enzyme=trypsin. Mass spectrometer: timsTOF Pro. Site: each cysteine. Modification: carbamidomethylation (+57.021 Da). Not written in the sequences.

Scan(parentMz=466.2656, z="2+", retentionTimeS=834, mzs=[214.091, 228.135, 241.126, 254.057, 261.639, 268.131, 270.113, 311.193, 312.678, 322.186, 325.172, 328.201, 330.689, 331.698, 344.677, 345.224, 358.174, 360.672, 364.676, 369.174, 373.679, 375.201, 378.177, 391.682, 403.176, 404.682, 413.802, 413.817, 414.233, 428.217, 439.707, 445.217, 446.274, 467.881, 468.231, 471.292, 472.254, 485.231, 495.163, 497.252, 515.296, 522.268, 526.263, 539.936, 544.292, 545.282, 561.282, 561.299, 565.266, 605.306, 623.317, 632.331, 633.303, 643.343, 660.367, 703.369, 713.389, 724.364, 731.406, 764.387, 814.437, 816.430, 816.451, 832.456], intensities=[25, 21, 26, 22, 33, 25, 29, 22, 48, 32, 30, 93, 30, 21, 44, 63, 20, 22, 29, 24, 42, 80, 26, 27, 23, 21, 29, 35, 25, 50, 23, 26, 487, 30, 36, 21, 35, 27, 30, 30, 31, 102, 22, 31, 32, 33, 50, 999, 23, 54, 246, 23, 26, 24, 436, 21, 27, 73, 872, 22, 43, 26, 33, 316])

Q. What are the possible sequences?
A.
1. VTAVN(+0.98)TAVR 0.99

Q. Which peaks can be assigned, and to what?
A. 328.201: y3-NH3; 330.689: y6++; 345.224: y3; 446.274: y4; 561.299: y5; 643.343: y6-NH3; 660.367: y6; 713.389: y7-H2O; 731.406: y7; 814.437: y8-H2O; 832.456: y8

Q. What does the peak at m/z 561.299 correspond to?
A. At m/z 561.299 the ion is y5, which denotes the last 5 residues (NTAVR), charge 1+.

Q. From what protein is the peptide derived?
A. Large ribosomal subunit protein uL23 (rplW, Q57CR0), residues 53 to 61.

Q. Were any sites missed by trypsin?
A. There are none.